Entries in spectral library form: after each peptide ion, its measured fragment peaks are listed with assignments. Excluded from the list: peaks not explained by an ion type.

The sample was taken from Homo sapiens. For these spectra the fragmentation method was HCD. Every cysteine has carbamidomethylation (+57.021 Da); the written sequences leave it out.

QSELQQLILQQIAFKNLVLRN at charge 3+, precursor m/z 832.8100
120.082 23 Imm-F
199.073 9 b2-NH3
216.099 18 b2
328.114 8 b3-NH3
370.210 24 internal-LQQ
458.228 7 b4
537.828 14 y9²⁺
614.399 35 y5
696.332 15 b6-H2O
697.326 17 b6-NH3
778.973 14 y13²⁺
809.414 16 b7-H2O
810.413 24 b7-NH3
827.146 17 prec-NH3³⁺
856.531 30 y7
922.502 21 b8-H2O
923.498 22 b8-NH3
940.513 8 b8
1003.601 46 y8
1074.647 100 y9
1187.721 36 y10
1315.795 34 y11
1443.837 14 y12
1556.949 17 y13
Confidence in the match: 90%

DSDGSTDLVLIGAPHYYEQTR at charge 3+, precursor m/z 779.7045
101.071 19 Imm-Q
102.055 11 Imm-E
110.072 44 Imm-H
136.076 62 Imm-Y
145.061 37 internal-GS
171.113 16 internal-IG
173.056 15 internal-DG
175.071 70 a2
175.119 31 y1
185.056 18 b2-H2O
185.165 24 internal-LV-CO
199.180 22 internal-LI-CO
201.123 24 internal-DL-CO
203.066 29 b2
213.160 30 internal-LV
217.082 13 internal-TD
226.119 11 internal-GAP
227.175 11 internal-LI
229.118 22 internal-DL
235.119 45 internal-PH
242.077 18 internal-SDG-H2O
242.150 10 internal-IGA
260.088 14 internal-SDG
284.197 13 internal-LIG
304.113 16 internal-STD
328.186 24 internal-DLV
330.166 21 internal-TDL
404.224 13 y3
498.730 34 y7²⁺
533.267 13 y4
547.257 64 y8²⁺
611.282 34 y10²⁺
667.827 29 y11²⁺
696.332 40 y5
724.369 24 y12²⁺
724.870 28 y12²⁺ M+1
773.904 12 y13²⁺
774.406 13 y13²⁺ M+1
859.394 64 y6
996.453 20 y7
1093.506 100 y8
1164.541 18 y9
1221.565 83 y10
1334.645 29 y11
1447.737 21 y12
Confidence in the match: 98%

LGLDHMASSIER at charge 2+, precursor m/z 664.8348
110.072 31 Imm-H
112.087 4 Imm-R-NH3
143.118 5 a2
158.092 4 y1-NH3
171.113 12 b2
175.119 41 y1
225.099 4 internal-DH-CO
241.112 3 internal-HM-CO
253.093 17 internal-DH
269.104 9 internal-HM
284.198 6 b3
286.140 6 internal-GLD
287.135 5 y2-NH3
304.160 5 y2
366.177 5 internal-LDH
384.131 5 internal-DHM
399.223 11 b4
423.195 9 internal-GLDH
465.727 66 y8²⁺
504.276 10 y4
508.288 26 a5
514.234 5 y9-H2O²⁺
523.240 33 y9²⁺
536.284 31 b5
570.777 4 y10-H2O²⁺
579.781 19 y10²⁺
591.312 40 y5
599.288 7 y11-H2O²⁺
608.293 56 y11²⁺
639.325 7 a6
644.336 3 y6-H2O
655.830 36 prec-H2O²⁺
662.346 99 y6
667.323 20 b6
738.355 9 b7
793.387 100 y7
825.394 3 b8
894.415 4 b9-H2O
912.422 5 b9
930.446 41 y8
1007.496 4 b10-H2O
1045.472 29 y9
1154.555 5 b11
1215.568 4 y11
Confidence in the match: 99%

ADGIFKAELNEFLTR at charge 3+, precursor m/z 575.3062
102.056 16 Imm-E
120.081 100 Imm-F
143.118 18 internal-GI-CO
158.093 5 y1-NH3
159.076 19 a2
171.113 5 internal-GI
175.119 28 y1
187.072 22 b2
187.144 9 internal-LT-CO
197.129 5 internal-LT-H2O
200.140 6 internal-KA
215.139 7 internal-LT
228.135 7 internal-LN
233.165 11 internal-IF-CO
244.093 18 b3
259.141 6 y2-NH3
261.160 8 internal-IF
276.169 29 y2
286.140 6 internal-DGI
329.182 7 a4
357.175 7 b4
389.251 24 y3
536.321 29 y4
610.837 5 y10²⁺
647.353 5 y5-H2O
665.362 17 y5
703.374 5 b7
762.379 7 y6-NH3
779.405 18 y6
832.421 7 b8
892.489 10 y7
1021.533 13 y8
1075.544 7 y9-NH3
1092.570 28 y9
Confidence in the match: 99%

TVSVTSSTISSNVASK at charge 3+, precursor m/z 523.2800
129.102 62 y1-H2O
130.086 11 y1-NH3
147.113 18 y1
173.129 100 a2
201.123 31 b2
234.144 13 y2
270.145 17 b3-H2O
288.156 12 b3
289.116 7 internal-SSN
301.153 5 internal-SNV
305.182 17 y3
369.215 7 b4-H2O
388.182 7 internal-SSNV
404.255 5 y4
518.296 6 y5
605.326 13 y6
692.357 50 y7
805.441 10 y8
Confidence in the match: 99%